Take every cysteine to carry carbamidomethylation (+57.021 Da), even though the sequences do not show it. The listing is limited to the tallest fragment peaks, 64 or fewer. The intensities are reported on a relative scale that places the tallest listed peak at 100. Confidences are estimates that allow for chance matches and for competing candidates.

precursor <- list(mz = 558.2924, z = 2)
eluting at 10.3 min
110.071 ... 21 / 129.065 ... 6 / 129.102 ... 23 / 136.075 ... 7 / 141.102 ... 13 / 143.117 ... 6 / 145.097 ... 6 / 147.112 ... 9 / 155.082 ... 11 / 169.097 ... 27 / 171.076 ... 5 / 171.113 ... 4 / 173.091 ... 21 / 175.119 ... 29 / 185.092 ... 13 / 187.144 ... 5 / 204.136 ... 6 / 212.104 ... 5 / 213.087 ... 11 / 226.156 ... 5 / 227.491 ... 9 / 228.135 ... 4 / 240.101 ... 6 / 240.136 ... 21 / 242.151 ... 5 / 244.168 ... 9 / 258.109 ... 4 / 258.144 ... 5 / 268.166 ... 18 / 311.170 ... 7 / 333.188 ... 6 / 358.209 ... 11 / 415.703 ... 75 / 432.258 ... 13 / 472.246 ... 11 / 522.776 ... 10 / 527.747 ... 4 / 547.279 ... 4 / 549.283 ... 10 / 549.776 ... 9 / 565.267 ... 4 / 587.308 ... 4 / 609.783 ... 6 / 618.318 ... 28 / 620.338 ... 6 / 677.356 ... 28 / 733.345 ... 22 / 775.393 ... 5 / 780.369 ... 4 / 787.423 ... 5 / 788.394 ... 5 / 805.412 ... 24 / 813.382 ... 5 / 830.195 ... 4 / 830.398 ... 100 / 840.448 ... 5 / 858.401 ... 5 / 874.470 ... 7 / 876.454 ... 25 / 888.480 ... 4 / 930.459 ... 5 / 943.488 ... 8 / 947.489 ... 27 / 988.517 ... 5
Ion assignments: {"175.119": "y1 +R", "333.188": "y3 +GT", "620.338": "y6 +SLS", "677.356": "y7 +G", "805.412": "y8 +Q", "876.454": "y9 +A", "947.489": "y10 +A", "522.776": "y11^2+ +P", "169.097": "b2 +AP", "240.136": "b3 +A", "311.170": "b4 +A", "788.394": "y8-NH3", "930.459": "y10-NH3", "565.267": "b7-H2O", "141.102": "a2", "549.283": "p-H2O^2+", "549.776": "p-NH3^2+", "258.144": "GSL internal"}
Candidates, best first:
1) APAAQGSLSGTR 0.99
Matched intensity: 32% | Bonds covered: 8 of 11 | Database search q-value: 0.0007 | From protein: TBC1 domain family member 10A (TBC1D10A, F1MB46) | Species: Bos taurus | Neutral mass: 1114.570 Da
Likely interfering peptide: ATLPDADKER (2+), giving b2 173.091, y3 432.258, y4 547.279, y5 618.318, y6 733.345, y7 830.398, y8 943.488

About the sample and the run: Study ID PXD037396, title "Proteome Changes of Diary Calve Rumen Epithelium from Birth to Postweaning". The sample derives from Bos taurus. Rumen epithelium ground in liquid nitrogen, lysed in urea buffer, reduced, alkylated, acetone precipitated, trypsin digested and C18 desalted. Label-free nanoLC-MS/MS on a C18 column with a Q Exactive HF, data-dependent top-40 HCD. Conditions of this sample: strain: Holstein; material: rumen epithelium. Digestion enzyme: trypsin. How were the spectra acquired? On Q Exactive HF, using HCD.